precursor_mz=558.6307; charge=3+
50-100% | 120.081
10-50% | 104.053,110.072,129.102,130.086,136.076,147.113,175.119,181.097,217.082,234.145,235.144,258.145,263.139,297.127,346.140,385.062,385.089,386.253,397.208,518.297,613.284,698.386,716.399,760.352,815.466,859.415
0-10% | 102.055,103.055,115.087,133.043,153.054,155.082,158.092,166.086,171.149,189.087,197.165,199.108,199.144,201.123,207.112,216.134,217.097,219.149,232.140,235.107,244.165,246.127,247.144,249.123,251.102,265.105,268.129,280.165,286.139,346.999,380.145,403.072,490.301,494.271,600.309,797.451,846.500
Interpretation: KEFLPTVVFSEYSK 0.99
Modified residues: none
Elemental formula: C80H120N16O23
Calculated monoisotopic mass: 1672.8712 Da
Precursor mass error: -0.6 ppm
Share of listed intensity explained: 60%
Backbone bonds with an ion: 9 of 13
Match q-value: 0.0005
From protein: Lipase (Lipo1, D3ZUQ1)
Location: 227-240
Taxon: Rattus norvegicus
Measured neutral mass: 1672.870 Da
Peaks accounted for: 120.08 imm. F, 136.08 imm. Y, 129.10 y1-H2O, 234.15 y2, 760.35 y6, 518.30 b4, 613.28 y5, 397.21 y3, 147.11 y1, 698.39 b6-H2O, 130.09 y1-NH3, 815.47 b7, 716.40 b6, 258.15 b2, 217.08 int SE, 859.42 y7, 102.06 imm. E, 189.09 int SE-CO, 207.11 int FS-CO, 217.10 int FS-H2O, 216.13 y2-H2O, 219.15 int VF-CO, 235.11 int FS, 199.11 y3++, 201.12 int TV, 380.15 int SEY, 797.45 b7-H2O, 199.14 int VV, 247.14 int VF, 490.30 a4, 171.15 int VV-CO, 251.10 int YS

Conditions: The sample derives from Rattus norvegicus. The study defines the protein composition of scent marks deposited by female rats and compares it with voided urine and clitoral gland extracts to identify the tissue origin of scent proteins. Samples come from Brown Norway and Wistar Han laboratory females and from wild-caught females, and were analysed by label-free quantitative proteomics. The sample: method: nanoLC-MS/MS, data-dependent acquisition, label-free. The peptides result from digestion with trypsin.